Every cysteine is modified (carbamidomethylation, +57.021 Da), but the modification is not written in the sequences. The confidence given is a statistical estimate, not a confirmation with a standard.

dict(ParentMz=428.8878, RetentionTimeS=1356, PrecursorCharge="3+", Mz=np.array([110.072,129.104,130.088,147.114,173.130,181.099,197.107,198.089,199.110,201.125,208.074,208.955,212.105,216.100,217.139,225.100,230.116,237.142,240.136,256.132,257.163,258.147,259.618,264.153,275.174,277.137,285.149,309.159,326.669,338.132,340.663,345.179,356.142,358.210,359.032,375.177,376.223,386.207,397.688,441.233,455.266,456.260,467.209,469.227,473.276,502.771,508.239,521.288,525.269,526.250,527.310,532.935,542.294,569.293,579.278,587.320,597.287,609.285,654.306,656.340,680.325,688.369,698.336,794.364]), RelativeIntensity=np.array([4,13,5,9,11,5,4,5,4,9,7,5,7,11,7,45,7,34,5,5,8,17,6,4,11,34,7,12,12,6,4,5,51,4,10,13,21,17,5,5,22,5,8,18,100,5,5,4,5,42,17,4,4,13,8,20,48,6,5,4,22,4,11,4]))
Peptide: SHMLGATNPTQK
Conf.: 99%
Runners-up: none found
Calculated mass: 1283.6292 Da
Share of listed intensity explained: 72%
Backbone bonds with an ion: 10 of 11
Source protein: Complement C2 (C2, P06681)
Residues: 225-236
Organism: Homo sapiens
Residues the ladder does not order: S1-H2
Fragment assignments: immonium H (110.072), y1-H2O (129.104), y1-NH3 (130.088), y1 (147.114), internal PT-H2O (181.099), a2 (197.107), internal TN-H2O (198.089), internal PT (199.110), internal NP (212.105), internal TN (216.100), b2 (225.100), internal TQ (230.116), y4(2+) (237.142), y2-H2O (257.163), y2-NH3 (258.147), y2 (275.174), b3-H2O (338.132), b7-H2O(2+) (340.663), b3 (356.142), y3-H2O (358.210), y3 (376.223), b8-H2O(2+) (397.688), a4 (441.233), y4-H2O (455.266), b4 (469.227), y4 (473.276), b5-H2O (508.239), b5 (526.250), a6 (569.293), b6-H2O (579.278), y5 (587.320), b6 (597.287), b7-H2O (680.325), y6 (688.369), b7 (698.336), b8-H2O (794.364)

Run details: Organism of origin: Homo sapiens. The method of fragmentation was HCD.